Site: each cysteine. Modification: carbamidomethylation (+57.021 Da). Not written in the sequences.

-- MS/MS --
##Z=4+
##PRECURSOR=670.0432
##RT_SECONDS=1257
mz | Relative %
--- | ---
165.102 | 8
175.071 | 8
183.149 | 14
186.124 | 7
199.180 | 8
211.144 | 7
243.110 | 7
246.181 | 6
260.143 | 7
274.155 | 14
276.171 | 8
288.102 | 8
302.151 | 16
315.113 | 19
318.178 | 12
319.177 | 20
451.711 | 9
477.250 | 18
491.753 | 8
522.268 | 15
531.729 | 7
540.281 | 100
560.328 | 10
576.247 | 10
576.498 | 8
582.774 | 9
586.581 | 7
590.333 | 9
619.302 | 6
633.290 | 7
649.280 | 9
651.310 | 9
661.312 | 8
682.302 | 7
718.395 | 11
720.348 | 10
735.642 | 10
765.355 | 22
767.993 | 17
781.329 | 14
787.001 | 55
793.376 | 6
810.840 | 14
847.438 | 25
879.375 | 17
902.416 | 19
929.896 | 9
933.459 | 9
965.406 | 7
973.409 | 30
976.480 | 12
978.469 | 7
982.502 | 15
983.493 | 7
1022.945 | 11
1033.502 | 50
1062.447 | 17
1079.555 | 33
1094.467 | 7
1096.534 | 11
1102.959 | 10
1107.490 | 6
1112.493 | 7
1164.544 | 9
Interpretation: FK(+43.01)GPCVSTHNCANVCHNEGFGGGK
How sure: 70%
Other contenders: (+43.01)-FKGPCVSTHNCANVCHNEGFGGGK (15%); another sequence or form (15%)
Protein: Defensin-like protein 1 (PDF2.3, Q9ZUL7)
Protein positions: 40-63
Observed mass: 2676.144 Da
Peak identities, assuming the first: y22+++ at 787.001, y18++ at 973.409, y8 at 765.355, b2 at 319.177, int. GPC at 315.113, y9 at 902.416, y10 at 1062.447, y21+++ at 767.993, y16++ at 879.375, b2-NH3 at 302.151, y6 at 522.268, y15++ at 810.840, y4 at 318.178, y19++ at 1022.945, y20+++ at 735.642, y21++++ at 576.247, y20++ at 1102.959, y7 at 651.310, y18+++ at 649.280, y17++ at 929.896, y9++ at 451.711, y21++++ isotope at 576.498, y19+++ at 682.302, b5 at 633.290, y10++ at 531.729, y2-H2O at 186.124, y16+++ at 586.581

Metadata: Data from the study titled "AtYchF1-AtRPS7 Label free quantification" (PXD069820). In terms of species, the sample is from Arabidopsis thaliana. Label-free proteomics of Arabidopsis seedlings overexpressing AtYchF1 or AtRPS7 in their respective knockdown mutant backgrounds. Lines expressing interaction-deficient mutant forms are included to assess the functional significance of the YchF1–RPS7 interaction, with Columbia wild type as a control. Proteins were cut into peptides with trypsin. Fragment spectra were generated by HCD and measured on Orbitrap Fusion Lumos.